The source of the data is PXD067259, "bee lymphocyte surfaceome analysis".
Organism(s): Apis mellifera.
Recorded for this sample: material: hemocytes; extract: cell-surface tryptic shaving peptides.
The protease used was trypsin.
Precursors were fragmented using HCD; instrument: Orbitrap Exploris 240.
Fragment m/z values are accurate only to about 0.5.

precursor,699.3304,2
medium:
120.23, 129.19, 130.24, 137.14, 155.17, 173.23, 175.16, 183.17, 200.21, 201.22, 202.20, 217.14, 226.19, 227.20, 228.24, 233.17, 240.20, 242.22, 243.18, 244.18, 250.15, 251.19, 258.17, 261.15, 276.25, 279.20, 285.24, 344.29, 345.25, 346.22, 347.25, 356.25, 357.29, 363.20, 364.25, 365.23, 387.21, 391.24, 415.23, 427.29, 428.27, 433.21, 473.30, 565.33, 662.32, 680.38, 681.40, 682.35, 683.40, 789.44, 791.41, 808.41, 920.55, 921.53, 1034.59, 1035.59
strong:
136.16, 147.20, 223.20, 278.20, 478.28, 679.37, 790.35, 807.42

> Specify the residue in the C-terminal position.
K, that is, lysine.

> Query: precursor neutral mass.
1396.646 Da; that is (m/z − 1.00728) times 2.

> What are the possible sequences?
LSYNIQNSDSEK 0.99

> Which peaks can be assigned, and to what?
y1 = 147.20, y2 = 276.25, y3 = 363.20, y5 = 565.33, y6 = 679.37, y7 = 807.42, y9 = 1034.59, b2 = 201.22, b3 = 364.25, y1-H2O = 129.19, y2-H2O = 258.17, y6-NH3 = 662.32, y7-H2O = 789.44, y7-NH3 = 790.35, b2-H2O = 183.17, a2 = 173.23, b3-H2O or y3-NH3 = 346.22, y4 or b4 = 478.28, y8 or b8 = 920.55, imm Y = 136.16, y6+i = 680.38, y7-NH3+i = 791.41, y7+i = 808.41

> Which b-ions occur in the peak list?
b2 and b3.

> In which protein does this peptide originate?
Golgin subfamily A member 4 (LOC725689, A0A7M7GU73), residues 412 to 423.

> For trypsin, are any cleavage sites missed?
None present.

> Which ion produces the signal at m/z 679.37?
What appears at m/z 679.37 is y6, namely the last 6 residues (NSDSEK), charge 1+.